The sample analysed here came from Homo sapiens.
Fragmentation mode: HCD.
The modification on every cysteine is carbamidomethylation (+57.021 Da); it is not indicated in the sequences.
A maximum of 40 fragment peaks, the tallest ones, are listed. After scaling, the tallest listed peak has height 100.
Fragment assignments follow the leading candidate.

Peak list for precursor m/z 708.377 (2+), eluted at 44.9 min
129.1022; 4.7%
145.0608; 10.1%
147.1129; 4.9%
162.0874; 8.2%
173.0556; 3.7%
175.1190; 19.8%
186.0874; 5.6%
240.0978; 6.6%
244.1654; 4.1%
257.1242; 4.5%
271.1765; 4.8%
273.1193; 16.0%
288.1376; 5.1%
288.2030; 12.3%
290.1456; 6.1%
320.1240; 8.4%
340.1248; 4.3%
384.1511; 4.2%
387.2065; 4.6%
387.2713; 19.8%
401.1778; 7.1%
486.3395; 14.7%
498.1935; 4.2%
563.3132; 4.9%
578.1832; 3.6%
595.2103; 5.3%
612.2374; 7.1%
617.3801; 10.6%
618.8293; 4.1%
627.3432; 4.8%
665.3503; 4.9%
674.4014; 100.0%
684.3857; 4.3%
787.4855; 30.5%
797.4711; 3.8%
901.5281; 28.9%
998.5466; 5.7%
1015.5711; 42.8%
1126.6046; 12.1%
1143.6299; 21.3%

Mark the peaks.
  175.1190 y1
  288.2030 y2
  387.2713 y3
  486.3395 y4
  617.3801 y5
  674.4014 y6
  787.4855 y7
  901.5281 y8
  1015.5711 y9
  1143.6299 y10
  145.0608 b2
  273.1193 b3
  401.1778 b4
  271.1765 y2-NH3
  998.5466 y9-NH3
  1126.6046 y10-NH3
  384.1511 b4-NH3
  498.1935 b5-NH3
  612.2374 b6-NH3
  186.0874 int(GQ)
  257.1242 int(QQ)
  288.1376 int(GMV)
  387.2065 int(GMVV)

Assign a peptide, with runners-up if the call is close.
SGQQNNIGMVVIR
Match confidence: confident, 99%
Not ruled out: none found

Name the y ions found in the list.
y1, y2, y3, y4, y5, y6, y7, y8, y9 and y10.

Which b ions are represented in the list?
b2, b3 and b4.

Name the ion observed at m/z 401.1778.
The peak at m/z 401.1778 is b4: the first 4 residues (SGQQ), charge 1+.

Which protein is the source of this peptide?
Small nuclear ribonucleoprotein G (SNRPG, P62308), residues 51 to 63.